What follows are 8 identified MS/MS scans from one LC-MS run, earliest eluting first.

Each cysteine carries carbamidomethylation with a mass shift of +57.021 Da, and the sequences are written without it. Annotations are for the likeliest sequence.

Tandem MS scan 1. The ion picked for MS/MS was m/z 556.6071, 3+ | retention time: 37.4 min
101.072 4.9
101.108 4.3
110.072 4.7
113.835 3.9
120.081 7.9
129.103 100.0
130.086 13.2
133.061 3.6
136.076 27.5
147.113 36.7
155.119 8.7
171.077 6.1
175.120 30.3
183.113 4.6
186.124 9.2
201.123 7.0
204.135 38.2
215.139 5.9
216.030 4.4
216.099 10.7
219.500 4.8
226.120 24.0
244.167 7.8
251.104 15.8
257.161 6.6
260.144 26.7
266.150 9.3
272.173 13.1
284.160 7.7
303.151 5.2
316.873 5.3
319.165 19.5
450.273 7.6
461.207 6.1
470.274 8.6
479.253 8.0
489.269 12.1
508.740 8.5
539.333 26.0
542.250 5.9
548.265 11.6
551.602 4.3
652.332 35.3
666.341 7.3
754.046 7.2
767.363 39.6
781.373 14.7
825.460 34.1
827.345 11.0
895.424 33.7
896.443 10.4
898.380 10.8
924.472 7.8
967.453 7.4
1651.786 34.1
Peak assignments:
a1	101.108
y1-H2O	129.103
y1-NH3	130.086
immonium Y	136.076
y1	147.113
b2-NH3	183.113
y2-H2O	186.124
y2	204.135
y3	319.165
y5	489.269
b9^2	508.740
y6	652.332
y7	767.363
Rank 1: KACAEVNKDYGLDGK - 0.90
Modified residues: only the fixed ones
Molecular formula: C70H114N20O25S
Theoretical neutral mass: 1666.7985 Da
Share of listed intensity explained: 42%
Backbone bonds with an ion: 6 of 14
Measured neutral mass: 1666.799 Da
Order not shown by the fragments: K1-K8, G11-L12

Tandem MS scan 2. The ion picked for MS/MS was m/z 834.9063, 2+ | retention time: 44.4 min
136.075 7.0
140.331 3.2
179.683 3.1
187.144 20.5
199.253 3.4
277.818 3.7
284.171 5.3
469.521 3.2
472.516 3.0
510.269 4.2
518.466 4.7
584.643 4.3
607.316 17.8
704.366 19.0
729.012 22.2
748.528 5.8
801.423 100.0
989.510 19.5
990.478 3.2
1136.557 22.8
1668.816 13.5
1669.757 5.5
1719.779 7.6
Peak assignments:
a2	187.144
y2	284.171
y4	510.269
y5	607.316
y6	704.366
y7	801.423
y9	989.510
y10	1136.557
Rank 1: TIGNM[Oxidation]FSTPPPPEHK - 0.99
Modified residues: oxidation on M5
Molecular formula: C74H113N19O23S
Theoretical neutral mass: 1667.7977 Da
Share of listed intensity explained: 69%
Backbone bonds with an ion: 7 of 14
Measured neutral mass: 1667.798 Da
Order not shown by the fragments: T1-M5, S7-T8, P12-E13, H14-K15

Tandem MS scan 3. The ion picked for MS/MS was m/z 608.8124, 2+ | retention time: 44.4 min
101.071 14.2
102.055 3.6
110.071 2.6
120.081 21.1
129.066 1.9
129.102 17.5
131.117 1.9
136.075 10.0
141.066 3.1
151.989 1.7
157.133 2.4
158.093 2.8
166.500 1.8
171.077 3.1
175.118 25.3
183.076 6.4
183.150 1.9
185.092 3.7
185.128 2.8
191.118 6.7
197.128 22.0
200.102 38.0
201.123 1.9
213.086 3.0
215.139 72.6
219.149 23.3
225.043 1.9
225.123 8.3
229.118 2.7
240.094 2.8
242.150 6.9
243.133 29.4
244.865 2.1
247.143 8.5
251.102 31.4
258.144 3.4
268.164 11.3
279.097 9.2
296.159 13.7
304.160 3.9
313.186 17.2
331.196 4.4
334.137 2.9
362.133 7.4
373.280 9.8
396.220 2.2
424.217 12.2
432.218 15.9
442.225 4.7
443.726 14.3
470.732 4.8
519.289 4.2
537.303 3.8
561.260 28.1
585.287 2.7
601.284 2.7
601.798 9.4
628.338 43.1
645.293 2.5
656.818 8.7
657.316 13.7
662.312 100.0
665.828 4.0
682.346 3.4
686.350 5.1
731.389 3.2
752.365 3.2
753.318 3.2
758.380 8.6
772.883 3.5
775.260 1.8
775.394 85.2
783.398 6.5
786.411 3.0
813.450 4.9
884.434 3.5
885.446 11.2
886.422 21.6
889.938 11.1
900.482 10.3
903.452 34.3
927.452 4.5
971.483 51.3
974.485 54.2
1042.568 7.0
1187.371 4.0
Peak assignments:
immonium Q	101.071
a1	102.055
internal-LA-CO	157.133
y1-NH3	158.093
y1	175.118
internal-LA	185.128
internal-AQ	200.102
a2	215.139
b2-H2O	225.123
internal-QL	242.150
b2	243.133
b3-H2O	296.159
y2	304.160
internal-LAQ	313.186
b4-H2O	424.217
y3	432.218
b4	442.225
b5-H2O	537.303
y4	561.260
y5	662.312
y6	775.394
y7-H2O	885.446
y7-NH3	886.422
y7	903.452
y8	974.485
Rank 1: ELAQLTEQER - 0.99
Modified residues: none
Molecular formula: C50H85N15O20
Theoretical neutral mass: 1215.6095 Da
Share of listed intensity explained: 56%
Backbone bonds with an ion: 8 of 9
Measured neutral mass: 1215.610 Da
Order not shown by the fragments: E1-L2

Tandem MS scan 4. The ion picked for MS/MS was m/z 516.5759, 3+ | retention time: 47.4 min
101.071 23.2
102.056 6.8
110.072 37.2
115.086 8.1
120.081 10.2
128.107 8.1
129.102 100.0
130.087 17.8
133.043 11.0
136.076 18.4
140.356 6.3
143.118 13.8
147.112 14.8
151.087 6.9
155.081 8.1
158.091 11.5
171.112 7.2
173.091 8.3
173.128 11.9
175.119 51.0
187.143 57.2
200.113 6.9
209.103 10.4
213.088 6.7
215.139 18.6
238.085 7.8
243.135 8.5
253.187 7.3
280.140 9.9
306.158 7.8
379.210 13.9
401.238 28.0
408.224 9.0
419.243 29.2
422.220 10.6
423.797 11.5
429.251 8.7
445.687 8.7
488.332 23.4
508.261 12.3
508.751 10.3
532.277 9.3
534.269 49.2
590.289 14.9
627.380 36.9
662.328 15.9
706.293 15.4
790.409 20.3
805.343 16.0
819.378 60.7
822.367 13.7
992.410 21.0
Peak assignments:
immonium Q	101.071
immonium H	110.072
immonium C(cam)	133.043
a2	143.118
y1-NH3	158.091
b2	171.112
y1	175.119
internal-AAH	280.140
y2	306.158
b4	379.210
y3	419.243
y4	534.269
y5	662.328
y6	822.367
Rank 1: VAAHISM[Oxidation]CQDLMR - 0.99
Modified residues: oxidation on M7
Molecular formula: C62H106N20O20S3
Theoretical neutral mass: 1546.7054 Da
Share of listed intensity explained: 31%
Backbone bonds with an ion: 8 of 12
Measured neutral mass: 1546.706 Da
Order not shown by the fragments: V1-A2, A3-H4, I5-M7

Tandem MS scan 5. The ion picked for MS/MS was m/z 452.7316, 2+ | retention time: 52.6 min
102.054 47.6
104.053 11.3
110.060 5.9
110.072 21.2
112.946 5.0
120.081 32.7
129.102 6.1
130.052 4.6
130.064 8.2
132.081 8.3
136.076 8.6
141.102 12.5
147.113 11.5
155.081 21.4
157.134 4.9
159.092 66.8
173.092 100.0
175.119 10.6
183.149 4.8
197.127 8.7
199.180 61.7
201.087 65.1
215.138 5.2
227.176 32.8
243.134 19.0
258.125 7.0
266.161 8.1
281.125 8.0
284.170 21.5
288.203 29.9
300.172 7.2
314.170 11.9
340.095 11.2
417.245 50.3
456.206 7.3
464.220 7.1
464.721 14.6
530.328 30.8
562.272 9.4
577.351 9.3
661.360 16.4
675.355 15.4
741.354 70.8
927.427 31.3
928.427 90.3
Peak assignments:
a1	102.054
immonium M	104.053
y1	175.119
y2	288.203
y3	417.245
y4	530.328
y5	661.360
Rank 1: ENMLELR - 0.98
Modified residues: none
Molecular formula: C37H65N11O13S
Theoretical neutral mass: 903.4484 Da
Share of listed intensity explained: 19%
Backbone bonds with an ion: 5 of 6
Measured neutral mass: 903.449 Da
Order not shown by the fragments: E1-N2

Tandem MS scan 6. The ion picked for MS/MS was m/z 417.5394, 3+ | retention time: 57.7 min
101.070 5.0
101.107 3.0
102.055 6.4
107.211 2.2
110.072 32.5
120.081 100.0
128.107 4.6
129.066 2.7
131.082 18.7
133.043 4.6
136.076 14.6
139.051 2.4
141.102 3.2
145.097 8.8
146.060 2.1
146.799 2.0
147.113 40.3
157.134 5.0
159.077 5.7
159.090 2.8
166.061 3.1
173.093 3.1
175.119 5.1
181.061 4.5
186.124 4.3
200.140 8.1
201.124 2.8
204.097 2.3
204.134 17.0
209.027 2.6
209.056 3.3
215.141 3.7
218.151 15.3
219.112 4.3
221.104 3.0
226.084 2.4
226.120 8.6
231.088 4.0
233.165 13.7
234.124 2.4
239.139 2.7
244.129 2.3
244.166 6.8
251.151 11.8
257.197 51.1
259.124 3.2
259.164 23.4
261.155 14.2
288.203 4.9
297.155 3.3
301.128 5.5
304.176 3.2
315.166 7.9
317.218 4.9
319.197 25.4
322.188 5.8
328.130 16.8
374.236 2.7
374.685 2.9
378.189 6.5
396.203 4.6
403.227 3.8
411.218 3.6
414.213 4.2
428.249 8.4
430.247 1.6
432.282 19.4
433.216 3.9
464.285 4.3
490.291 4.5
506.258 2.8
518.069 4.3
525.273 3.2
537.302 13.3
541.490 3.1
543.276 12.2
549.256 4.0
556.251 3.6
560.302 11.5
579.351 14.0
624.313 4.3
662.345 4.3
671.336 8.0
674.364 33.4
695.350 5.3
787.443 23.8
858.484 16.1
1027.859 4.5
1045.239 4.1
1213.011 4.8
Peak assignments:
immonium K	101.107
immonium H	110.072
immonium F	120.081
a2	131.082
immonium C(cam)	133.043
y1	147.113
b2	159.077
y2	204.134
y3	317.218
internal-HLA	322.188
y7-NH3^2	396.203
y4	464.285
b5	556.251
y5	624.313
y6	695.350
Rank 1: SAM[Oxidation]HLACFLGK - 0.99
Modified residues: oxidation on M3
Molecular formula: C54H87N15O15S2
Theoretical neutral mass: 1249.5947 Da
Share of listed intensity explained: 31%
Backbone bonds with an ion: 7 of 10
Measured neutral mass: 1249.596 Da
Order not shown by the fragments: S1-A2, M3-L5
Likely also present: KGELDQFITAK (3+, m/z 417.23): b2 186.124, y2 218.151, b3 315.166, y3 319.197, b4 428.249, y4 432.282, b5 543.276, y5 579.351, b6 671.336

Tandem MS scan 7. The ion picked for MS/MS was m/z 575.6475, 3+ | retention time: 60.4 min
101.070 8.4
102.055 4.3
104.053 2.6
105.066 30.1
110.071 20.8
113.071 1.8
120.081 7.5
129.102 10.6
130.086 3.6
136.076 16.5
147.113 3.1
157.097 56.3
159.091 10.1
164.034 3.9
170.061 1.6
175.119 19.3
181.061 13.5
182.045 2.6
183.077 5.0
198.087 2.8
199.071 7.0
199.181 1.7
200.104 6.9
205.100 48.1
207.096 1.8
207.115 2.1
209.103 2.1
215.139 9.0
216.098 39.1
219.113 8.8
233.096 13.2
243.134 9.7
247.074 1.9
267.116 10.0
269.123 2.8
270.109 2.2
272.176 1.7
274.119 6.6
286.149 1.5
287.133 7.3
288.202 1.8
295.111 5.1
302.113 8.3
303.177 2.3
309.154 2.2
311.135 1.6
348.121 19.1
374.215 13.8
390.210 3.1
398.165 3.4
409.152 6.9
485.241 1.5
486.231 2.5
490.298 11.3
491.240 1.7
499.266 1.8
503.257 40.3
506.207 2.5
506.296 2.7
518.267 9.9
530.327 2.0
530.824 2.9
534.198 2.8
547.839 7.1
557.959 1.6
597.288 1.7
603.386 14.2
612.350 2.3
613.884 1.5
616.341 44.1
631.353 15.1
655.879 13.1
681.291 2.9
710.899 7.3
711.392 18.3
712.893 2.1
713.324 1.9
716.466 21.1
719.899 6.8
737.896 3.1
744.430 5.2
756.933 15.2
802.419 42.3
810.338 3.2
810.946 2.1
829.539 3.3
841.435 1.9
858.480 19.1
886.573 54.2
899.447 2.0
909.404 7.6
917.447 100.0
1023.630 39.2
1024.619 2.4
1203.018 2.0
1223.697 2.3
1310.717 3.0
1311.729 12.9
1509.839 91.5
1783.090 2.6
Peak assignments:
immonium Q	101.070
immonium E	102.055
immonium H	110.071
y1	175.119
b2-H2O	198.087
b2-NH3	199.071
b2	216.098
b3-H2O	269.123
b3-NH3	270.109
b3	287.133
y2	288.202
b4-NH3	398.165
y4	490.298
y10^2	547.839
y5	603.386
y11^2	612.350
y12^2	655.879
y13-H2O^2	710.899
y13-NH3^2	711.392
y6	716.466
y13^2	719.899
y15-NH3^2	810.946
y7	829.539
y8	886.573
y9	1023.630
y11	1223.697
y12	1310.717
y14	1509.839
Rank 1: SQAQSEAHGIILTTLR - 0.99
Modified residues: none
Molecular formula: C73H125N23O25
Theoretical neutral mass: 1723.9217 Da
Share of listed intensity explained: 37%
Backbone bonds with an ion: 13 of 15
Measured neutral mass: 1723.921 Da
Order not shown by the fragments: S1-Q2
Likely also present: TMDWIEAQR (2+, m/z 575.27): b2 233.096, y2 303.177, b3 348.121, y3 374.215, y4 503.257, b4 534.198, y5 616.341, y6 802.419, y7 917.447

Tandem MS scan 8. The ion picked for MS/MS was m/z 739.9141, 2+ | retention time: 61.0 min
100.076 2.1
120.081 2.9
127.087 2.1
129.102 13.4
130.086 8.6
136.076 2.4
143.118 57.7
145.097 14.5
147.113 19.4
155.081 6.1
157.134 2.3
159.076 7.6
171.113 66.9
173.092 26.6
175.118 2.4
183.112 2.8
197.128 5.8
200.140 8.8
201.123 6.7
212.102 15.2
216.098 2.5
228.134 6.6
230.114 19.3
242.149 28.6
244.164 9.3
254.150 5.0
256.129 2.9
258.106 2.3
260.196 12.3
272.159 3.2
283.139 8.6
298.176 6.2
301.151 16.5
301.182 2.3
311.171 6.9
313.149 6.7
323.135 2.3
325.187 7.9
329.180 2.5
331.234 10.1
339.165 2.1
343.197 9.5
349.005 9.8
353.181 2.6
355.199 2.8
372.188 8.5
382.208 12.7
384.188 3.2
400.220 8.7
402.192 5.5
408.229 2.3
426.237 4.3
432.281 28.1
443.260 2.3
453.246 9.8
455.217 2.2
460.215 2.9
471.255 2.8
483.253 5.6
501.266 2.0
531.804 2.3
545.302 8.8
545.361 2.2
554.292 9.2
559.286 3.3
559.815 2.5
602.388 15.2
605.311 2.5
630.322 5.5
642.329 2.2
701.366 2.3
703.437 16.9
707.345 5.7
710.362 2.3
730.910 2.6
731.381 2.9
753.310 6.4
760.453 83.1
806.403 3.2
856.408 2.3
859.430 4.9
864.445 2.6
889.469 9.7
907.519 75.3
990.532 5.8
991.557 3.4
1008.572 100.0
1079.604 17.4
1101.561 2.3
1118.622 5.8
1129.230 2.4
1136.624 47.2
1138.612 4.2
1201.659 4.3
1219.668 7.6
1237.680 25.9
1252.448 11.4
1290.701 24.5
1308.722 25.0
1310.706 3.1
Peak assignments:
immonium F	120.081
y1-H2O	129.102
y1-NH3	130.086
a2	143.118
internal-AT-CO	145.097
y1	147.113
internal-AT-H2O	155.081
internal-TG	159.076
b2	171.113
internal-AT	173.092
internal-ATG-H2O	212.102
internal-GTG	216.098
internal-ATG	230.114
b3	242.149
internal-VAT-H2O	254.150
y2	260.196
internal-VAT	272.159
internal-ATGA	301.151
b4-H2O	325.187
internal-VATG	329.180
y3	331.234
b4	343.197
b5-H2O	382.208
b5	400.220
y4	432.281
a6	443.260
b6-H2O	453.246
b6	471.255
y5	545.361
b7-H2O	554.292
y12-H2O^2	559.815
y6	602.388
b8-H2O	701.366
y7	703.437
parent-H2O^2	730.910
y8	760.453
b10-H2O	859.430
y9	907.519
y10-NH3	991.557
y10	1008.572
y11	1079.604
y12-H2O	1118.622
y12	1136.624
y13-H2O	1219.668
y13	1237.680
y14-H2O	1290.701
y14	1308.722
Rank 1: AVATGATFGTGITAIK - 0.99
Modified residues: none
Molecular formula: C66H111N17O21
Theoretical neutral mass: 1477.8140 Da
Share of listed intensity explained: 79%
Backbone bonds with an ion: 14 of 15
Measured neutral mass: 1477.814 Da
Order not shown by the fragments: A1-V2

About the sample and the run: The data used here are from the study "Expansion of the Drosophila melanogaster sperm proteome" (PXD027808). Material from Drosophila melanogaster was analysed. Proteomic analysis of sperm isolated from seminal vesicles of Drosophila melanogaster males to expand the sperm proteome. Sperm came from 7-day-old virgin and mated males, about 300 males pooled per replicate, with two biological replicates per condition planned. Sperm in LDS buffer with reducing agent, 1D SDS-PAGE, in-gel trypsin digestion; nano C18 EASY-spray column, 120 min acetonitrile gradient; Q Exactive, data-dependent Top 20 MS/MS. The sample: strain: w1118; material: sperm from seminal vesicles; time: 7 days old; medium: cornmeal medium. The digesting enzyme was trypsin. These spectra were measured on Q Exactive.